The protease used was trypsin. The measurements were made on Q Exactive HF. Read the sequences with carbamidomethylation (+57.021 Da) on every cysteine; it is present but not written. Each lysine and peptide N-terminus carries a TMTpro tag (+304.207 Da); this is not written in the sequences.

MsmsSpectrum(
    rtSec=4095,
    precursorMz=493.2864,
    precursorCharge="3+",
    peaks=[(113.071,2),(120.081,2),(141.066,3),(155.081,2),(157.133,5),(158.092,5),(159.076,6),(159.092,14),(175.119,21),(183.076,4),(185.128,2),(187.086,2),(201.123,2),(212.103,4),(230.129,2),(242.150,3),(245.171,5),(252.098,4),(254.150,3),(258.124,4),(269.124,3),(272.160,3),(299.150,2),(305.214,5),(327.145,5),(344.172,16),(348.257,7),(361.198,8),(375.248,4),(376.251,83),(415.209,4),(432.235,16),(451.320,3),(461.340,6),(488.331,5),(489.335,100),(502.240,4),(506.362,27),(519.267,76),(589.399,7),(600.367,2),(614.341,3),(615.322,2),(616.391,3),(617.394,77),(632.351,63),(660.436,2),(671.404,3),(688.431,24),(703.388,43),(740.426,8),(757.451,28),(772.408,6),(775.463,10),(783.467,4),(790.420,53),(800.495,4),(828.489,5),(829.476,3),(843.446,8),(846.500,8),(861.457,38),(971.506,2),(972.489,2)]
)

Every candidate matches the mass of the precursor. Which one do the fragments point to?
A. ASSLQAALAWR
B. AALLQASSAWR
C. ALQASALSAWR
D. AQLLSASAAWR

Answer: C

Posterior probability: 0.99
Identified fragments: 141.066: internal AS-H2O, 157.133: internal AL-CO, 158.092: y1-NH3, 159.076: internal AS, 159.092: imm. W, 175.119: y1, 185.128: internal AL, 201.123: internal LS, 230.129: internal AW-CO, 242.150: internal LQ, 254.150: internal SAL-H2O, 258.124: internal AW, 272.160: internal SAL, 305.214: whole tag, 344.172: y2-NH3, 348.257: a1, 361.198: y2, 376.251: b1, 415.209: y3-NH3, 432.235: y3, 461.340: a2, 489.335: b2, 502.240: y4-NH3, 519.267: y4, 589.399: a3, 600.367: b3-NH3, 614.341: y5-H2O, 615.322: y5-NH3, 617.394: b3, 632.351: y5, 660.436: a4, 671.404: b4-NH3, 688.431: b4, 703.388: y6, 757.451: b5-H2O, 772.408: y7-H2O, 775.463: b5, 790.420: y7, 828.489: b6-H2O, 829.476: b6-NH3, 843.446: y8-H2O, 846.500: b6, 861.457: y8, 971.506: y9-H2O, 972.489: y9-NH3